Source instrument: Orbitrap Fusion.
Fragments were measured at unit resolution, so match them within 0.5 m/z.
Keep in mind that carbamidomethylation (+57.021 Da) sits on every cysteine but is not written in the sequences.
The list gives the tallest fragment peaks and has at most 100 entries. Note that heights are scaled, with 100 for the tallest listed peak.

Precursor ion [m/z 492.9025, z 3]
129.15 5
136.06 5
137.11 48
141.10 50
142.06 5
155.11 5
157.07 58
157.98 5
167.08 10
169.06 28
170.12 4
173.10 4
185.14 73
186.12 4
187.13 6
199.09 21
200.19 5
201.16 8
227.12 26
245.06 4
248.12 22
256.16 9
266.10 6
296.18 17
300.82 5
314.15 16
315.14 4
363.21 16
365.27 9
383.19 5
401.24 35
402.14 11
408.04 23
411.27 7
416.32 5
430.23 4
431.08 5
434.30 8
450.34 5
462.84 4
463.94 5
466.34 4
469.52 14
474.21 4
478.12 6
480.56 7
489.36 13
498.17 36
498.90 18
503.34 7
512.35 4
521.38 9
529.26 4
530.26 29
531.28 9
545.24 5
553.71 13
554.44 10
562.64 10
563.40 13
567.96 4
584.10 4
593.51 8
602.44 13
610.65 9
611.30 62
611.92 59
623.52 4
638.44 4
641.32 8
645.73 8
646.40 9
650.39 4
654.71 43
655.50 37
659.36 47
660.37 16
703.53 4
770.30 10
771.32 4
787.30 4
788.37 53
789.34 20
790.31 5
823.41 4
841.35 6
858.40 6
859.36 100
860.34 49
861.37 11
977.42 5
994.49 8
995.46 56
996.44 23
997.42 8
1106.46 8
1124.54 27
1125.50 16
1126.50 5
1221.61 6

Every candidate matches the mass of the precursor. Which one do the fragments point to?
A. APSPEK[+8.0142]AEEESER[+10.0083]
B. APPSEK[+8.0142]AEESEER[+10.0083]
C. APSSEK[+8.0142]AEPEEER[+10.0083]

Candidate A. Per candidate, the matched b and y ions number 23 for A, 18 for B and 12 for C.

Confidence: 99%
Peak assignments: 141.10 [a2], 167.08 [y1-H2O], 169.06 [b2], 185.14 [y1], 201.16 [y3(2+)], 256.16 [b3], 296.18 [y2-H2O], 314.15 [y2], 383.19 [y3-H2O], 401.24 [y3], 402.14 [y3 iso1], 408.04 [y10(3+)], 430.23 [y7(2+)], 469.52 [y12(3+)], 474.21 [b9(2+)], 489.36 [y8-H2O(2+)], 498.17 [y8(2+)], 512.35 [y4-H2O], 530.26 [y4], 531.28 [y4 iso1], 562.64 [y9(2+)], 602.44 [y10-H2O(2+)], 611.30 [y10(2+)], 641.32 [y5-H2O], 654.71 [y11(2+)], 659.36 [y5], 660.37 [y5 iso1], 703.53 [y12(2+)], 770.30 [y6-H2O], 788.37 [y6], 789.34 [y6 iso1], 841.35 [y7-H2O], 859.36 [y7], 860.34 [y7 iso1], 995.46 [y8], 996.44 [y8 iso1], 1124.54 [y9], 1125.50 [y9 iso1], 1221.61 [y10]